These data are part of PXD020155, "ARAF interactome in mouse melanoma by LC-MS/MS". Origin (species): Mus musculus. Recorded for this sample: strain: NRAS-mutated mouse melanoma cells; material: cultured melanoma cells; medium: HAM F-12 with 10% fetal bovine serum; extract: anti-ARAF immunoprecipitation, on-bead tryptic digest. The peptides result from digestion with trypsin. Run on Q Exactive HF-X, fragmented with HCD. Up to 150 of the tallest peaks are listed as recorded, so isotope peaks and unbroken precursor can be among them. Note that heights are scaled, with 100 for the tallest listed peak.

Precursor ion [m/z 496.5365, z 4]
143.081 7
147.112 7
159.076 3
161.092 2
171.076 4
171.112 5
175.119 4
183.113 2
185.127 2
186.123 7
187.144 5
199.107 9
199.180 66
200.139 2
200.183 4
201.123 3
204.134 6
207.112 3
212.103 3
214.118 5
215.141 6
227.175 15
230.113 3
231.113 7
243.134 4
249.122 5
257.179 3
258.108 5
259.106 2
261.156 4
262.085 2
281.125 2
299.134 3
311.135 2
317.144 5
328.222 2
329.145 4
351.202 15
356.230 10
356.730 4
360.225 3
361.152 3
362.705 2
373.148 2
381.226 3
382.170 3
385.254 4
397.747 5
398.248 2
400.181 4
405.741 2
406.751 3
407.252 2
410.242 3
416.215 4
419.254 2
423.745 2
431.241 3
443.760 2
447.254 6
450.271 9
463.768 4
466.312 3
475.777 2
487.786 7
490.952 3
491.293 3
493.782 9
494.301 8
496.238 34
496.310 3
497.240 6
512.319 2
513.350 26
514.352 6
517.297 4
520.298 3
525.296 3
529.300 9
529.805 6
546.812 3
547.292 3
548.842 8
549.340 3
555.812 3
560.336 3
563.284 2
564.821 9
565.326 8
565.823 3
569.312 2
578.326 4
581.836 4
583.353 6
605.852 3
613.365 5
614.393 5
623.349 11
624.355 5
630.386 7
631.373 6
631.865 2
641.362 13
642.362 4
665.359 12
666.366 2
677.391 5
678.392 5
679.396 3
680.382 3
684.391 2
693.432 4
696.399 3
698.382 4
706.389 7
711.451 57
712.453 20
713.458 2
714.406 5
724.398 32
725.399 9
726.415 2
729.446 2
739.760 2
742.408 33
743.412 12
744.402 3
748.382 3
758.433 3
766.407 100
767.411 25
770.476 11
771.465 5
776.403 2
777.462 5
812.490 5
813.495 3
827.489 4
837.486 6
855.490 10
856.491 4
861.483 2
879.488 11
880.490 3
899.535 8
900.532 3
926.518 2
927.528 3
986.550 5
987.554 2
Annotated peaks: 147.112 -> y1, 513.350 -> y4, 257.179 -> y4++, 614.393 -> y5, 711.451 -> y6, 356.230 -> y6++, 812.490 -> y7, 406.751 -> y7++, 899.535 -> y8, 450.271 -> y8++, 986.550 -> y9, 493.782 -> y9++, 529.300 -> y10++, 564.821 -> y11++, 927.528 -> y17++, 243.134 -> b2, 512.319 -> b4, 641.362 -> b5, 742.408 -> b6, 855.490 -> b7, 926.518 -> b8, 463.768 -> b8++, 200.139 -> y3-NH3++, 693.432 -> y6-H2O, 397.747 -> y7-H2O++, 520.298 -> y10-H2O++, 555.812 -> y11-H2O++, 381.226 -> b3-H2O, 494.301 -> b4-H2O, 623.349 -> b5-H2O, 724.398 -> b6-H2O, 362.705 -> b6-H2O++, 837.486 -> b7-H2O, 215.141 -> a2, 613.365 -> a5, 212.103 -> int(AAS-H2O), 230.113 -> int(AAS), 317.144 -> int(AASS), 356.730 -> y6++ M+1, 398.248 -> y7-H2O++ M+1, 407.252 -> y7++ M+1, 514.352 -> y4 M+1, 529.805 -> y10++ M+1, 565.326 -> y11++ M+1, 565.823 -> y11++ M+2, 624.355 -> b5-H2O M+1, 642.362 -> b5 M+1, 712.453 -> y6 M+1, 713.458 -> y6 M+2, 725.399 -> b6-H2O M+1, 743.412 -> b6 M+1, 813.495 -> y7 M+1, 856.491 -> b7 M+1, 900.532 -> y8 M+1, 987.554 -> y9 M+1
Candidate: ELRIETIAASSTPTPIRK
How sure: 0.99
Mods: none
Calculated monoisotopic mass: 1982.1160 Da
Precursor mass error: +0.4 ppm
Cleavages seen: 14 of 17
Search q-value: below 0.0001
Protein match: Arf-GAP with GTPase, ANK repeat and PH domain-containing protein 3 (Agap3, Q8VHH5)
Protein positions: 348-365
Taxon: Mus musculus
Residues the ladder does not order: R3-I4, P15-R17
Likely co-fragmented peptide: LITSQVFGK [z=2] - 204.134 -> y2, 227.175 -> b2, 328.222 -> b3, 351.202 -> y3, 578.326 -> y5, 665.359 -> y6, 766.407 -> y7, 879.488 -> y8